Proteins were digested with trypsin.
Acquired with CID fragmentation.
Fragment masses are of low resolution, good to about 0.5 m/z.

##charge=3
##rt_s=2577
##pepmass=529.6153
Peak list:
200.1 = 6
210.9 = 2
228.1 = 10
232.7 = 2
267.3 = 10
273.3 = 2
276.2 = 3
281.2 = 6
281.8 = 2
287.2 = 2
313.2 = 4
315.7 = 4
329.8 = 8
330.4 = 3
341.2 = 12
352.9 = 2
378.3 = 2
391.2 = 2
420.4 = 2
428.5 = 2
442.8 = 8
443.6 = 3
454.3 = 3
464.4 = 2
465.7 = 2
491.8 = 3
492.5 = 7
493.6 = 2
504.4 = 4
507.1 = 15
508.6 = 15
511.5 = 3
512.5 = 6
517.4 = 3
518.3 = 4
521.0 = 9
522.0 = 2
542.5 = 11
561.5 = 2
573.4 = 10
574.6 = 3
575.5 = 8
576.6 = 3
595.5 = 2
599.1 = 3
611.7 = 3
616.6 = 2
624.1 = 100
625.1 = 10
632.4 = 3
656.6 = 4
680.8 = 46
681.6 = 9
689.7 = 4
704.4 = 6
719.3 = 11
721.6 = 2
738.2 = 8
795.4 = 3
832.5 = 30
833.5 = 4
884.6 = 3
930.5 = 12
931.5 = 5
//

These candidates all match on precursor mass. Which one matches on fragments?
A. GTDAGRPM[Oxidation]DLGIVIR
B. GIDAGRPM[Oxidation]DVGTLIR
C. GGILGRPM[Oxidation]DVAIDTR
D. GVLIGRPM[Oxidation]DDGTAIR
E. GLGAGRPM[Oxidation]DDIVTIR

(C)
Match counts for b and y ions: 0 for A, 1 for B, 14 for C, 4 for D and 6 for E.

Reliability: very high
Peaks accounted for:
mz,ion
200.1,a3
228.1,b3
276.2,y2
341.2,b4
504.4,y4
507.1,b10++
508.6,y9-H2O++ or y9-NH3++
517.4,y9++
542.5,b11++
575.5,y5
576.6,y5 M+1
624.1,y11++
680.8,y12++